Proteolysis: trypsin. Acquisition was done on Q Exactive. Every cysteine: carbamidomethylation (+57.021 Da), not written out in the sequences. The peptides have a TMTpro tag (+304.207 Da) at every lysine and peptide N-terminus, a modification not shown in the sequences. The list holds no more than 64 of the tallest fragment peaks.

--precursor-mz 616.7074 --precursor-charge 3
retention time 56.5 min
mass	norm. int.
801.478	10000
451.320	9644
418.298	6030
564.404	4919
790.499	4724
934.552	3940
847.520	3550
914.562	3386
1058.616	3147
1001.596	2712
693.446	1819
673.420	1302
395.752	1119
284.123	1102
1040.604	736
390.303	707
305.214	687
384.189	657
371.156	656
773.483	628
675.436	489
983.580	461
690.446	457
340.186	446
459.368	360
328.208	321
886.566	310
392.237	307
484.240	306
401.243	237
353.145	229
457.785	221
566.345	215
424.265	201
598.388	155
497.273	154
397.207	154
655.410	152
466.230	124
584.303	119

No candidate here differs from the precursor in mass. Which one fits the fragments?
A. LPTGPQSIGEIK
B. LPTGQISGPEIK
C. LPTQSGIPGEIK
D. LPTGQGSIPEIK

Pick B, LPTGQISGPEIK. b and y ions matched to peaks: 5 for A, 14 for B, 7 for C and 9 for D.

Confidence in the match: 0.99
Assigned peaks: 451.32 [y1] | 564.40 [y2] | 693.45 [y3] | 790.50 [y4] | 395.75 [y4++] | 847.52 [y5] | 424.27 [y5++] | 934.55 [y6] | 418.30 [b1] | 673.42 [b4] | 801.48 [b5] | 914.56 [b6] | 1001.60 [b7] | 1058.62 [b8] | 675.44 [y3-H2O] | 598.39 [b3-H2O] | 655.41 [b4-H2O] | 983.58 [b7-H2O] | 1040.60 [b8-H2O] | 390.30 [a1] | 773.48 [a5] | 886.57 [a6] | 284.12 [int(GPE)] | 340.19 [int(PEI)] | 371.16 [int(SGPE)] | 384.19 [int(PTGQ)] | 397.21 [int(GPEI)] | 497.27 [int(PTGQI)] | 584.30 [int(PTGQIS)] | 305.21 [intact tag]